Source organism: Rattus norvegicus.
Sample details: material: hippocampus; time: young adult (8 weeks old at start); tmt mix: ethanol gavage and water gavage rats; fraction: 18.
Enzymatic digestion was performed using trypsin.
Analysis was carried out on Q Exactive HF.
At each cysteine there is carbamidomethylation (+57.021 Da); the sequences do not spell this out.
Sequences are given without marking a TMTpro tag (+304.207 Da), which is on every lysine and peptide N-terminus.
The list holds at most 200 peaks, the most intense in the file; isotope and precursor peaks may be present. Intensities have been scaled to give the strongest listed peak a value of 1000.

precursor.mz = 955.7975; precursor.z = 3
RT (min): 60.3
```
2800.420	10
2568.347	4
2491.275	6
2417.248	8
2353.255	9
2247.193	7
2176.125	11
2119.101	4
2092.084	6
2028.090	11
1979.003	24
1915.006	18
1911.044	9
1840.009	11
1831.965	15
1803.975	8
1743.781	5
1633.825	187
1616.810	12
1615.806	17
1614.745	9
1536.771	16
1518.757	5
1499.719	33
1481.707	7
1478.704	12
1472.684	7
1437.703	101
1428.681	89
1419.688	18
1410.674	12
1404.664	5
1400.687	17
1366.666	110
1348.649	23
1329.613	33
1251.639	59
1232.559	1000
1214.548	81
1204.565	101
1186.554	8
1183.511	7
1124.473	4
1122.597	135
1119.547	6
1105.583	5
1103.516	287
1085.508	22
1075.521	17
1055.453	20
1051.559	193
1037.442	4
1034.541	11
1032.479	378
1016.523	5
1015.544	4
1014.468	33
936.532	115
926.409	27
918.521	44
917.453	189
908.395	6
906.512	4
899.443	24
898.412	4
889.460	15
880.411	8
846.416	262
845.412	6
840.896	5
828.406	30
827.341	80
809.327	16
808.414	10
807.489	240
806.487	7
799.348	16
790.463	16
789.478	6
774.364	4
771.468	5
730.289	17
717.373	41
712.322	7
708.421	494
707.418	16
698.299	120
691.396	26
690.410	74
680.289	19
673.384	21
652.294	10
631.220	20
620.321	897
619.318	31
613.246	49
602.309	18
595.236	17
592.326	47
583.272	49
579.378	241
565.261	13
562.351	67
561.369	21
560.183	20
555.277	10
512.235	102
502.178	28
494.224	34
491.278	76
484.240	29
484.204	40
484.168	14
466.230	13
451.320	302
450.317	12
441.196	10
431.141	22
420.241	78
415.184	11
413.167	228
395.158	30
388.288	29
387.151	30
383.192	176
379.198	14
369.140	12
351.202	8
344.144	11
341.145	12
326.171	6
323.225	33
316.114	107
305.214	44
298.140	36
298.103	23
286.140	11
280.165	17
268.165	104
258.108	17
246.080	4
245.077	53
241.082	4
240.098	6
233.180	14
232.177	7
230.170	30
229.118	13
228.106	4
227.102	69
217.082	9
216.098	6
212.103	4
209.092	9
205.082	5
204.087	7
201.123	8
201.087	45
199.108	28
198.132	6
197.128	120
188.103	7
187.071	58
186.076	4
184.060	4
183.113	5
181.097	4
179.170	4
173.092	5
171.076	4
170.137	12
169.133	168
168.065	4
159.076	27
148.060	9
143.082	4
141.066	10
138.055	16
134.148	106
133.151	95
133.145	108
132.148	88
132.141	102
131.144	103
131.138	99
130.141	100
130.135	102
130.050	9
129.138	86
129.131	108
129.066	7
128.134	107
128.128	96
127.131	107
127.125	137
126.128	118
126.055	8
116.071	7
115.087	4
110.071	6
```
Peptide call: DAEPEADAEPVADEADEVEQK
Confidence: 0.99
PTMs: only the fixed ones; Theoretical neutral mass: 2864.3697 Da; Precursor error: +0.4 ppm; Matched intensity: 89%; Bond coverage: 20 of 20; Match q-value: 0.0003; Source protein: Prepronociceptin (Pnoc, Q62923); Location: 109-129
Annotation: reporter ion 126.128, reporter ion 127.125, reporter ion 127.131, reporter ion 128.128, reporter ion 128.134, reporter ion 129.131, reporter ion 129.138, reporter ion 130.135, reporter ion 130.141, reporter ion 131.138, reporter ion 131.144, reporter ion 132.141, reporter ion 132.148, reporter ion 133.145, reporter ion 133.151, reporter ion 134.148, internal AD-CO 159.076, internal PV-CO 169.133, internal PV-CO M+1 170.137, internal AE-CO 173.092, internal AD 187.071, internal PV 197.128, internal PV M+1 198.132, internal EP-CO 199.108, internal AE 201.087, internal EV-CO 201.123, internal EP-H2O 209.092, internal DE-CO 217.082, internal EP 227.102, internal EP M+1 228.106, internal EV 229.118, internal EQ-H2O 240.098, internal DE 245.077, internal DE M+1 246.080, internal EQ 258.108, internal PVA 268.165, internal VAD 286.140, internal EAD-H2O 298.103, internal AEP 298.140, tag ion 305.214, internal EAD 316.114, internal EPV 326.171, internal DEV 344.144, internal PVAD 383.192, internal EADA 387.151, internal PEAD 413.167, internal VADE 415.184, b1 420.241, internal DEAD 431.141, y1 451.320, internal PEADA 484.204, b2 491.278, internal PVADE 512.235, y2-H2O 561.369, y2-NH3 562.351, y2 579.378, internal PVADEA 583.272, a3 592.326, b3-H2O 602.309, internal PEADAE 613.246, b3 620.321, y3-H2O 690.410, y3-NH3 691.396, y3 708.421, b4 717.373, y4-H2O 789.478, y4-NH3 790.463, y4 807.489, y12-H2O++ 808.414, b5-H2O 828.406, b5 846.416, a6 889.460, b6-H2O 899.443, b6 917.453, y5-H2O 918.521, y5 936.532, b7-H2O 1014.468, b7 1032.479, y6-NH3 1034.541, y6 1051.559, a8 1075.521, b8-H2O 1085.508, b8 1103.516, y7 1122.597, a9 1204.565, b9-H2O 1214.548, b9 1232.559, y8 1251.639, b10 1329.613, y9-H2O 1348.649, y9 1366.666, a11 1400.687, b11-H2O 1410.674, y10-H2O 1419.688, b11 1428.681, y10 1437.703, b12-H2O 1481.707, b12 1499.719, y11-H2O 1518.757, y11 1536.771, b13 1614.745, y12-H2O 1615.806, y12-H2O M+1 1616.810, y12 1633.825, b14 1743.781